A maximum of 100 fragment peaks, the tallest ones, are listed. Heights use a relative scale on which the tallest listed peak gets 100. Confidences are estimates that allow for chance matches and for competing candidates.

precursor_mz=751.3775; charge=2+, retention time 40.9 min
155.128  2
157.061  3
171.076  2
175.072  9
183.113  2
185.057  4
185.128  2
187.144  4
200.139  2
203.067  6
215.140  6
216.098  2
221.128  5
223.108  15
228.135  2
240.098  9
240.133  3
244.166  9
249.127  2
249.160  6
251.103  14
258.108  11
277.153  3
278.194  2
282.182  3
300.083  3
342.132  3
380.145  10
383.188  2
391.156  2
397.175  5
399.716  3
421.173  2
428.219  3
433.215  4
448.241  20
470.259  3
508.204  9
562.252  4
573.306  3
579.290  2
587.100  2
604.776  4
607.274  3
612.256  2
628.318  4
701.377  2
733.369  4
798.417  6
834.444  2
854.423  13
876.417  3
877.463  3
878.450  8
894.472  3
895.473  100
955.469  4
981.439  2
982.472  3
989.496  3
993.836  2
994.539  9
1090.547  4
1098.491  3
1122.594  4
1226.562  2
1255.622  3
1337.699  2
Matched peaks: 895.47 -> y8, 448.24 -> y8(2+), 223.11 -> a2, 251.10 -> b2, 258.11 -> internal-EQ, 380.15 -> b3, 994.54 -> y9, 240.10 -> internal-EQ-18, 508.20 -> b4, 878.45 -> y8-17, 798.42 -> y7, 1122.59 -> y10, 877.46 -> y8-18, 399.72 -> y7(2+), 573.31 -> y5, 607.27 -> b5, 421.17 -> internal-YEQ, 200.14 -> internal-QV-28, 228.14 -> internal-QV, 701.38 -> y6
Putative peptide: SYEQVPPQGFTSR[Label:13C(6)]
P(correct): 0.99
Monoisotopic mass: 1500.7304 Da

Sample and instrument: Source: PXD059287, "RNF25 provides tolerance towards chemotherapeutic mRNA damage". Sample from Homo sapiens. Peptides were produced with trypsin as the protease. The peptide ions were fragmented by HCD; the mass spectrometer was Q Exactive Plus.